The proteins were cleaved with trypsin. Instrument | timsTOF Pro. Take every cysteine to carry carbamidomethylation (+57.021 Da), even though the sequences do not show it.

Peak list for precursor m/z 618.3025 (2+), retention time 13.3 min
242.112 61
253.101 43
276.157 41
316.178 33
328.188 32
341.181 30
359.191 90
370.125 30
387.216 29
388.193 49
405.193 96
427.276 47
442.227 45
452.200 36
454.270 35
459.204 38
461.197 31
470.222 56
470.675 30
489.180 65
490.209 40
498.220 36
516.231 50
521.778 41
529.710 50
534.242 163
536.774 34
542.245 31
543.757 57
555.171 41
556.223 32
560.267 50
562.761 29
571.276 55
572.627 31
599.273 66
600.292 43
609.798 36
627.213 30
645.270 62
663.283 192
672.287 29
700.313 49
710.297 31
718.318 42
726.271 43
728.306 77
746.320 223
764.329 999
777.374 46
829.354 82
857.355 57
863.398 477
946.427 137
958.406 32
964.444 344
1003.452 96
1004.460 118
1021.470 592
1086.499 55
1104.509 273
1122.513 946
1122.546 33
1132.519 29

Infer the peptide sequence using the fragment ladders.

The precursor ion at m/z 618.3025 carries charge 2+, so its neutral mass is 1234.590 Da.

y ladder as read from the C-terminus, with water plus a proton (19.018) as the base:
y2 276.157: +257.139 = a gap (could be E + K, or R + T, in either order)
y3 405.193: +129.036 = E
y4 534.242: +129.049 = E
y5 663.283: +129.041 = E
y6 764.329: +101.046 = T
y7 863.398: +99.069 = V
y8 964.444: +101.046 = T
y9 1021.470: +57.026 = G
y10 1122.513: +101.043 = T
From the last y ion to the intact peptide (MH+): 113.08 = L/I

The steps fix LTGTVTEEE[257.139], where a mass stands for residues that they leave open. L = Leu or Ile.

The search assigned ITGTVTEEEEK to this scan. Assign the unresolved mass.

Gap 257.139 -> EK (257.138)
Whole peptide: calculated 1234.593 Da, measured 1234.590.

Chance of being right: 0.99
Annotation:
y2 276.16
internal-TGTV 359.19
y3 405.19
b5-H2O 454.27
internal-VTEE 459.20
internal-TEEE 489.18
y4-H2O 516.23
y4 534.24
y5-H2O 645.27
y5 663.28
y6-H2O 746.32
y6 764.33
y7 863.40
y8-H2O 946.43
y8 964.44
y9-H2O 1003.45
y9-H2O+i 1004.46
y9 1021.47
y10-H2O 1104.51
y10 1122.51